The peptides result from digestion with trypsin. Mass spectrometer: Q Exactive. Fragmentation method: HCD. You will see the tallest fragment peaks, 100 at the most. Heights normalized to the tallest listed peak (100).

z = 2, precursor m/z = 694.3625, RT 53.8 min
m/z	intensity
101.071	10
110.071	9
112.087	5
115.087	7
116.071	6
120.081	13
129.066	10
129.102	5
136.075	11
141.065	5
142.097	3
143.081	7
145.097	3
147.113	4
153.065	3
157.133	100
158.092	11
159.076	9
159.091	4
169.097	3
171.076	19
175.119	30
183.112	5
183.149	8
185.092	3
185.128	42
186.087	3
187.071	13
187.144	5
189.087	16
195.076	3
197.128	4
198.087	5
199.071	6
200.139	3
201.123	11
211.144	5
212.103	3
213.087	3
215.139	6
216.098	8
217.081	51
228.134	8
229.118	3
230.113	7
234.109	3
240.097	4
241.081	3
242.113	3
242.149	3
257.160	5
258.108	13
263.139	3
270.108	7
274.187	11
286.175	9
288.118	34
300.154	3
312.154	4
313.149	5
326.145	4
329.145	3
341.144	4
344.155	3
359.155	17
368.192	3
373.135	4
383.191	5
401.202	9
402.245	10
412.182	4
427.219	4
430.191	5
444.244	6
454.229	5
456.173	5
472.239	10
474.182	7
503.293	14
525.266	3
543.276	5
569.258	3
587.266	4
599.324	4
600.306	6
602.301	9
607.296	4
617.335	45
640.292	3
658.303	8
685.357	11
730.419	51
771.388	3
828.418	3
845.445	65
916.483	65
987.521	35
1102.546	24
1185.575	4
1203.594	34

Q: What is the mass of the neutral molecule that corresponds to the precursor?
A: Using (m/z − 1.00728) × 2, the mass is 1386.710 Da.

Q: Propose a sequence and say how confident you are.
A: AITDAADINTQVR
Match probability: 0.99
Also possible: -

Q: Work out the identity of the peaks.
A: 175.119 (y1), 274.187 (y2), 402.245 (y3), 503.293 (y4), 617.335 (y5), 730.419 (y6), 845.445 (y7), 916.483 (y8), 987.521 (y9), 1102.546 (y10), 1203.594 (y11), 602.301 (y11²⁺), 185.128 (b2), 286.175 (b3), 401.202 (b4), 472.239 (b5), 543.276 (b6), 658.303 (b7), 771.388 (b8), 158.092 (y1-NH3), 257.160 (y2-NH3), 599.324 (y5-H2O), 600.306 (y5-NH3), 828.418 (y7-NH3), 1185.575 (y11-H2O), 383.191 (b4-H2O), 454.229 (b5-H2O), 525.266 (b6-H2O), 640.292 (b7-H2O), 157.133 (a2), 444.244 (a5), 685.357 (p-H2O²⁺), 115.087 (internal AA-CO), 143.081 (internal AA), 159.076 (internal DA-CO), 187.071 (internal DA), 187.144 (internal IT-CO), 189.087 (internal TD-CO), 197.128 (internal IT-H2O), 198.087 (internal NT-H2O), 199.071 (internal TD-H2O), 200.139 (internal IN-CO), 201.123 (internal DI-CO), 212.103 (internal TQ-H2O), 215.139 (internal IT), 216.098 (internal NT), 217.081 (internal TD), 228.134 (internal IN), 229.118 (internal DI), 230.113 (internal TQ), 258.108 (internal DAA), 270.108 (internal TDA-H2O), 288.118 (internal TDA), 300.154 (internal ADI), 326.145 (internal NTQ-H2O), 344.155 (internal NTQ), 359.155 (internal TDAA), 373.135 (internal DAAD), 101.071 (imm Q), 112.087 (imm R-NH3)

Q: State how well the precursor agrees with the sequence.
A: Taking 694.3624 as the calculated m/z, the error equals +0.1 ppm.

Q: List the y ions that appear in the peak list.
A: y1, y2, y3, y4, y5, y6, y7, y8, y9, y10 and y11.